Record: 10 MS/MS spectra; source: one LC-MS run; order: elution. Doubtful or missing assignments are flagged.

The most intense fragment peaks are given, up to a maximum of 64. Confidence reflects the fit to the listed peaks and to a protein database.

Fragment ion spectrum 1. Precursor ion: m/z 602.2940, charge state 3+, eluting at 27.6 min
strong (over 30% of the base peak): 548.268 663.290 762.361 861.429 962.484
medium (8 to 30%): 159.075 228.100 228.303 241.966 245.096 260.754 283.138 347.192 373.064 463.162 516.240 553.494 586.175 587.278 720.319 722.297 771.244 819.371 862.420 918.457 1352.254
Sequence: none found

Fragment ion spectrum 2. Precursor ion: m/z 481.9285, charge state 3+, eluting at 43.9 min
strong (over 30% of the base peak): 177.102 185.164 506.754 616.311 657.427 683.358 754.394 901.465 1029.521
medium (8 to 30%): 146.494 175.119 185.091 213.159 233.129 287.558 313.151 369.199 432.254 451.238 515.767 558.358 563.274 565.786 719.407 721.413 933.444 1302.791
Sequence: VITTQFASNIH[+57.0215]R
Probability: 90%
Peak labels: a2 at 185.16; y10++ at 616.31; y8-NH3++ at 506.75; y7 at 901.47; y6 at 754.39; y5 at 683.36; y8 at 1029.52; y7++ at 451.24; b2 at 213.16; y1 at 175.12; y3-NH3++ at 233.13; y9++ at 565.79; y2 at 369.20

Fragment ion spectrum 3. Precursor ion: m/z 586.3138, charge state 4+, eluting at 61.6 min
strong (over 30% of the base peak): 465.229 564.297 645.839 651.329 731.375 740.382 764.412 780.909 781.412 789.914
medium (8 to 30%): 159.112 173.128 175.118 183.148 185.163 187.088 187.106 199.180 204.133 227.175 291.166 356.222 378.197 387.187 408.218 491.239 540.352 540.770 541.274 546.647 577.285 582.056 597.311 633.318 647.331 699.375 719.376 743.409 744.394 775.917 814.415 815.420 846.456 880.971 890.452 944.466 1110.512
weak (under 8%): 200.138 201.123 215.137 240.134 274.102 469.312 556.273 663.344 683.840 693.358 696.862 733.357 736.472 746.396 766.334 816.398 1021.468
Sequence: KQIVAPVPH[+57.0215]DSYSVLSVSSSGK
Probability: 65%
Could also be: KQIVAPVPHD[+57.0215]SYSVLSVSSSGK - 5%
The peaks do not settle the modification site.
Peak labels (best match): y7 at 651.33; y5 at 465.23; b13++ at 740.38; b13-H2O++ at 731.38; b14++ at 789.91; prec+++ at 781.41; y6 at 564.30; y8 at 764.41; b14-H2O++ at 780.91; b5 at 540.35; y4 at 378.20; y3 at 291.17; b15++ at 846.46; y7-H2O at 633.32; b16-H2O++ at 880.97; y2 at 204.13; prec-NH3++++ at 582.06; int. LS-CO at 173.13; y2-NH3 at 187.11; b12++ at 696.86; y8-H2O at 746.40; b4 at 469.31; b7 at 736.47; int. LS at 201.12; b2-NH3 at 240.13

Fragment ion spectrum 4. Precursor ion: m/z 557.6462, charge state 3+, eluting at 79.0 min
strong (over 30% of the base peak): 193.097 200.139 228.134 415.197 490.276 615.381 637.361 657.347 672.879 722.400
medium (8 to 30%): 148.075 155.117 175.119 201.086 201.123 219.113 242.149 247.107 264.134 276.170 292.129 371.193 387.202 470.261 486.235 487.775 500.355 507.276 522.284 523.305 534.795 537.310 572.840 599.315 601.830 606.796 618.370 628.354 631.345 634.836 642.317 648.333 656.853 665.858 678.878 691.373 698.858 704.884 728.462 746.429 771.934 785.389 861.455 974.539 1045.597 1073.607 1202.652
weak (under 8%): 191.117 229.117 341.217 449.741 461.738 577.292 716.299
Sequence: [+57.0215]-AVLQEVLDQKPAFR
Probability: 80%
Peak labels: a2 at 200.14; y12++ at 722.40; y4 at 490.28; y11-NH3++ at 657.35; b2 at 228.13; y8 at 974.54; y11++ at 665.86; y7 at 861.46; y10++ at 601.83; y10 at 1202.65; y6 at 746.43; int. LQE at 371.19; y1 at 175.12; y9 at 1073.61; y11-H2O++ at 656.85; y9++ at 537.31; y13++ at 771.93; int. VLQE at 470.26; y5 at 618.37; b11-NH3++ at 631.35; y8++ at 487.78; b3 at 341.22

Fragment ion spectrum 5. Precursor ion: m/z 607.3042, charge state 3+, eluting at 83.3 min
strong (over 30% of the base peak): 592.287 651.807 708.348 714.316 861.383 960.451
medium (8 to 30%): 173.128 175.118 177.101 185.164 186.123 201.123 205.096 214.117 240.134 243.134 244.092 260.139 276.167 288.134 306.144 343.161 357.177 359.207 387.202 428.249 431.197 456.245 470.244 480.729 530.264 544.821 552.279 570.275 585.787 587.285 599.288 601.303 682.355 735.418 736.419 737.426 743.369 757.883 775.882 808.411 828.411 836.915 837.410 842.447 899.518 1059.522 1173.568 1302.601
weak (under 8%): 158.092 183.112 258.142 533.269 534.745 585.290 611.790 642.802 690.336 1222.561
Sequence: FGTVLENVVFDEH[+57.0215]TR
Probability: 90%
Peak labels: y6 at 861.38; y7 at 960.45; y11++ at 708.35; y10++ at 651.81; y5 at 714.32; y8 at 1059.52; y4 at 599.29; b2 at 205.10; b3-H2O at 288.13; y12++ at 757.88; y9++ at 587.29; int. TV-CO at 173.13; b3 at 306.14; y9 at 1173.57; int. LEN at 357.18; y8++ at 530.26; y7++ at 480.73; int. TV at 201.12; y1 at 175.12; y3 at 470.24; y10 at 1302.60; prec-H2O+++ at 601.30; int. VLEN at 456.25; y13++ at 808.41; b4-H2O at 387.20; y14++ isotope at 837.41; int. GTV-H2O at 240.13; b7-H2O at 743.37; a2 at 177.10; y14++ at 836.92; y2 at 276.17; int. NV-CO at 186.12; int. ENV at 343.16; y6++ at 431.20; int. LE at 243.13; int. EN at 244.09; b8-H2O at 842.45; int. NV at 214.12; y14-NH3++ at 828.41; int. TV-H2O at 183.11; y1-NH3 at 158.09; y10-H2O++ at 642.80; int. GTV at 258.14

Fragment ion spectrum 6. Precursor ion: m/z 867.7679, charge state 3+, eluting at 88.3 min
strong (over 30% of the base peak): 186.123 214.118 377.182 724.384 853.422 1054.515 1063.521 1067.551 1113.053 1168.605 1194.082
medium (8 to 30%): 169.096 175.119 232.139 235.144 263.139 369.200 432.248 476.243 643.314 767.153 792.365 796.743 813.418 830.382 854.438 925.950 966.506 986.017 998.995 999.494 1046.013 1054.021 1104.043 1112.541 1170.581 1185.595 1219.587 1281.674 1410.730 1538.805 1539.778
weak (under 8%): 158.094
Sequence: NVYVQFSSHQELTTIEQNIHGR at M+1
Probability: 80%
Could also be: NVYVQFSSHQ[+0.9840]ELTTIEQNIHGR - 20%
The extra dalton could be deamidation or an isotope peak.
Peak labels (best match): a2 at 186.12; y20++ at 1194.08; b2 at 214.12; b3 at 377.18; y18-NH3++ at 1054.52; y7 at 853.42; y10 at 1168.61; y9 at 1067.55; y6 at 724.38; y11 at 1281.67; y8 at 966.51; y17++ isotope at 999.49; y2 at 232.14; y19++ at 1112.54; y3 at 369.20; y13 at 1538.81; y12 at 1410.73; int. VY at 263.14; int. VY-CO at 235.14; y1 at 175.12; y20-NH3++ at 1185.60; y17++ at 999.00; y18-H2O++ at 1054.02; y19-NH3++ at 1104.04; b4 at 476.24; y1-NH3 at 158.09

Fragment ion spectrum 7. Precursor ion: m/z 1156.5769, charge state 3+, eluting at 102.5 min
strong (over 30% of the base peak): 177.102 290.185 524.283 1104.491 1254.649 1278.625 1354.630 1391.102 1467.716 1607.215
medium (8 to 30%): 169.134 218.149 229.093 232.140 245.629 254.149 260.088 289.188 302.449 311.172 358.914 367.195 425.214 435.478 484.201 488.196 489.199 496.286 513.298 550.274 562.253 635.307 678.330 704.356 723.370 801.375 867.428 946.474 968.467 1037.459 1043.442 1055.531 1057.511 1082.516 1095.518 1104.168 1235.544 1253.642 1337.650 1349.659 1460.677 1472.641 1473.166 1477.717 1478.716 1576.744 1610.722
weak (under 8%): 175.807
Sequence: [+57.0215]-FIDEGTVVHGNQIPVNNVQAPVNTYQDTAAAK
Probability: 20%
Could also be: FIDE[+57.0215]GTVVHGNQIPVNNVQAPVNTYQDTAAAK - 10%
The peaks do not settle the modification site.
Peak labels (best match): b13 at 1467.72; y12 at 1278.63; a2 at 290.19; int. PVNNV at 524.28; b12 at 1354.63; a1 at 177.10; y13 at 1349.66; y10 at 1082.52; y8-H2O++ at 425.21; int. PVN at 311.17; y14 isotope at 1478.72; b7-H2O at 801.38; y14 at 1477.72; y7 at 704.36; b4 at 562.25; y14-NH3 at 1460.68; b17++ at 946.47; b9 at 1055.53; y2 at 218.15; int. NN at 229.09; y8 at 867.43; y9 at 968.47; y3 at 289.19

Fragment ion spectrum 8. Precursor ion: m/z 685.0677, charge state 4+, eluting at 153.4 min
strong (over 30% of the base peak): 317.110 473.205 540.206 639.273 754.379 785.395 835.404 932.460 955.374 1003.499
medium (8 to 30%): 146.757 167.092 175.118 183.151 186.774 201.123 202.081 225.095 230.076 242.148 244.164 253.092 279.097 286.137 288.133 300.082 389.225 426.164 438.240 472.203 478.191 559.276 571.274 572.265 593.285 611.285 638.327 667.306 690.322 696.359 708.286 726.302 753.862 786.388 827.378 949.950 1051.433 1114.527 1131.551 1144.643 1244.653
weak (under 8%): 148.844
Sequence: HDETGVSNDLYDFLQAFFAEH[+57.0215]PK
Probability: 70%
Peak labels: b6 at 639.27; b9 at 955.37; y13++ at 835.40; y8 at 1003.50; b5 at 540.21; y6 at 785.40; y7 at 932.46; int. SND at 317.11; y12++ at 753.86; y5 at 638.33; y9 at 1131.55; y2 at 244.16; b7-H2O at 708.29; b2 at 253.09; b7 at 726.30; int. YDF at 426.16; b9++ at 478.19; y11++ at 696.36; y10 at 1244.65; b10-NH3 at 1051.43; int. SN at 202.08; y3 at 438.24; int. ND at 230.08; y9-NH3 at 1114.53; int. YD at 279.10; int. LQ at 242.15; a2 at 225.10

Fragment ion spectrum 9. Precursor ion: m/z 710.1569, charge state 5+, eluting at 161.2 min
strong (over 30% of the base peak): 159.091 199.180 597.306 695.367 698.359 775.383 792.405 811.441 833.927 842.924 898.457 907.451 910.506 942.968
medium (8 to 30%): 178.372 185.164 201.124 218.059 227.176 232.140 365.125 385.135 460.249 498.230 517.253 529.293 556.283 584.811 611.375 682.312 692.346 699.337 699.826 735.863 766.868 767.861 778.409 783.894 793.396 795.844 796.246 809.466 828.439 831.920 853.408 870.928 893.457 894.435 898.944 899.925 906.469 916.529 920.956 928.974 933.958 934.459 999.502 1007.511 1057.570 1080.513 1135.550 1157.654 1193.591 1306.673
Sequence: not identified

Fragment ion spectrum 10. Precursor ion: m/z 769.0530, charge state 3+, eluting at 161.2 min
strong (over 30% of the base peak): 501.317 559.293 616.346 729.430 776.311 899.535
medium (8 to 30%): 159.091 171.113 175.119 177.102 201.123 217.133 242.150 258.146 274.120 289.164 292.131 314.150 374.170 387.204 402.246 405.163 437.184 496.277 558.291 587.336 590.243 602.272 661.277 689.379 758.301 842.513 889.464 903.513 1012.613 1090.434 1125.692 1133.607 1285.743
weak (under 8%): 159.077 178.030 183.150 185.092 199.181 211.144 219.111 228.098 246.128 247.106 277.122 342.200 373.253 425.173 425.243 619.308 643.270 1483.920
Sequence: [+57.0215]-STQSEADPFC[+57.0215]LLGLLDVLNR
Probability: 70%
Peak labels: y8 at 899.54; b7 at 776.31; y6 at 729.43; y5 at 616.35; y4 at 501.32; y1 at 175.12; y9 at 1012.61; y7 at 842.51; b5 at 590.24; y10 at 1125.69; b3 at 374.17; y3 at 402.25; y2 at 289.16; int. LG at 171.11; b7-H2O at 758.30; int. PFC[+57.0215] at 405.16; b6 at 661.28; y11 at 1285.74; b6-H2O at 643.27; b2-H2O at 228.10

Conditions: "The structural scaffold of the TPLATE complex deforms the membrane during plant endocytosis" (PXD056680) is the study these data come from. Sample origin: Arabidopsis thaliana. Digestion protease: trypsin.